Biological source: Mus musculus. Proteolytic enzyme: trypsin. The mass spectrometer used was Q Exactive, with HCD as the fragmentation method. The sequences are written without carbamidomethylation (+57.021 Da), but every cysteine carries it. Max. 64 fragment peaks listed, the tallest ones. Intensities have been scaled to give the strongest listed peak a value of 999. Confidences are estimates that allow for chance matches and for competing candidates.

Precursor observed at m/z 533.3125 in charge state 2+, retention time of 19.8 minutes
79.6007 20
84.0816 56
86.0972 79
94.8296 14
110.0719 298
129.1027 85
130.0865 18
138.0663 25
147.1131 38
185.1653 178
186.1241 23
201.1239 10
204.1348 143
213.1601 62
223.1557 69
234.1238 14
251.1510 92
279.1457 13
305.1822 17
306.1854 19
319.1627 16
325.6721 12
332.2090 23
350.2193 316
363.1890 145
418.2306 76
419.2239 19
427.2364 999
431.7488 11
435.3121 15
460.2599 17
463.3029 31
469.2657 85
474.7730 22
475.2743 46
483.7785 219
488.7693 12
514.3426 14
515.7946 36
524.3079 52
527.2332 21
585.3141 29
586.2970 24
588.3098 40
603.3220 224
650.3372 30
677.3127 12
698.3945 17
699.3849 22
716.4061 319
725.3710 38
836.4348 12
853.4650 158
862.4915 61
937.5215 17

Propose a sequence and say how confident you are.
1. VLHIQRDGK | very strong, 99%

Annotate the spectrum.
147.11 is y1, 204.13 is y2, 319.16 is y3, 603.32 is y5, 716.41 is y6, 853.47 is y7, 427.24 is y7(2+), 483.78 is y8(2+), 213.16 is b2, 350.22 is b3, 463.30 is b4, 862.49 is b7, 431.75 is b7(2+), 460.26 is b8(2+), 129.10 is y1-H2O, 130.09 is y1-NH3, 186.12 is y2-H2O, 585.31 is y5-H2O, 586.30 is y5-NH3, 698.39 is y6-H2O, 699.38 is y6-NH3, 836.43 is y7-NH3, 418.23 is y7-H2O(2+), 474.77 is y8-H2O(2+), 332.21 is b3-H2O, 185.17 is a2, 435.31 is a4, 524.31 is precursor-H2O(2+), 223.16 is int LH-CO, 251.15 is int LH, 84.08 is K-NH3 immonium, 86.10 is L/I immonium, 110.07 is H immonium

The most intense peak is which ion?
The annotation at m/z 427.2364 is y7(2+), which stands for the last 7 residues (HIQRDGK), charge 2+.

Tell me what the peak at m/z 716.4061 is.
m/z 716.4061 = y6; the last 6 residues (IQRDGK), charge 1+.